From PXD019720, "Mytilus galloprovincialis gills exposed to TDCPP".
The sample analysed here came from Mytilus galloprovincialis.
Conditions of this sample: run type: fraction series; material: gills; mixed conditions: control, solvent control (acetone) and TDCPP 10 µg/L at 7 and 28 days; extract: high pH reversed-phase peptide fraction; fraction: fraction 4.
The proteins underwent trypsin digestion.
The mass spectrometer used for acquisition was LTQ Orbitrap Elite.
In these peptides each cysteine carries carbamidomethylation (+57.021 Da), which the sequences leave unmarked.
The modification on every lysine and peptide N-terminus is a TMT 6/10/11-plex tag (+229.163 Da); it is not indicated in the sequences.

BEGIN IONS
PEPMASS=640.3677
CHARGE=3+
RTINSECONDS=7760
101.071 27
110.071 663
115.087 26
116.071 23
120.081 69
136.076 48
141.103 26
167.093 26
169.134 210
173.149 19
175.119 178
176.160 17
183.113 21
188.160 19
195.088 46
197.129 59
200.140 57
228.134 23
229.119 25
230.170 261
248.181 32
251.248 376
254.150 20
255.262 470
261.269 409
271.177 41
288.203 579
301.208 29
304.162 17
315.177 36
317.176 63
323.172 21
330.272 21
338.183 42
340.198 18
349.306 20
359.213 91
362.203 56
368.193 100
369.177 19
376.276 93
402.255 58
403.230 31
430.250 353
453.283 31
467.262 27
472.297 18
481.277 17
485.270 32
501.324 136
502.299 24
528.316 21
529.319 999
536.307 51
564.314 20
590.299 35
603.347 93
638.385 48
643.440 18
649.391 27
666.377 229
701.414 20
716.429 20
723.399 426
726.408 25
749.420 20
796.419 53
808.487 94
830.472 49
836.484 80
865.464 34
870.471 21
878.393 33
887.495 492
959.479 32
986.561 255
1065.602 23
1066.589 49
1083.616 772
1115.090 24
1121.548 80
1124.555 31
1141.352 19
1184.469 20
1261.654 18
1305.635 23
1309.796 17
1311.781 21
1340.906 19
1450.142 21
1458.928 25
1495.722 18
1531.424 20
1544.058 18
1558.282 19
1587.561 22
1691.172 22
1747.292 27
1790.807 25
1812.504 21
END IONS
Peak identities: {"175.119": "y1 +R", "288.203": "y2 +I", "403.230": "y3 +D", "502.299": "y4 +V", "603.347": "y5 +T", "716.429": "y6 +I", "830.472": "y7 +N", "887.495": "y8 +G", "986.561": "y9 +V", "1083.616": "y10 +P", "359.213": "b1 +E", "430.250": "b2 +A", "529.319": "b3 +V", "666.377": "b4 +H", "723.399": "b5 +G", "362.203": "b5^2+", "836.484": "b6 +I", "271.177": "y2-NH3", "485.270": "y4-NH3", "870.471": "y8-NH3", "1065.602": "y10-H2O", "1066.589": "y10-NH3", "536.307": "b9-H2O^2+", "402.255": "a2", "501.324": "a3", "638.385": "a4", "808.487": "a6", "167.093": "HG-CO internal", "169.134": "PV-CO internal", "195.088": "HG internal", "197.129": "PV internal", "200.140": "NI-CO internal", "228.134": "NI internal", "229.119": "DI internal", "254.150": "PVG internal", "368.193": "PVGN internal", "481.277": "PVGNI internal", "110.071": "immonium H", "230.170": "cleaved tag"}
Call: EAVHGIPVGNITVDIR [confident]
Modifications: only the fixed ones
Chemical formula: C82[13C]4H144N23[15N]O25
Monoisotopic mass: 1918.0839 Da
Precursor mass error: -1.4 ppm
Explained intensity: 70%
Protein match: Uncharacterized protein (AM593_03328, A0A3L5TSG4)
Organism: Mytilus galloprovincialis
Residues the ladder does not order: none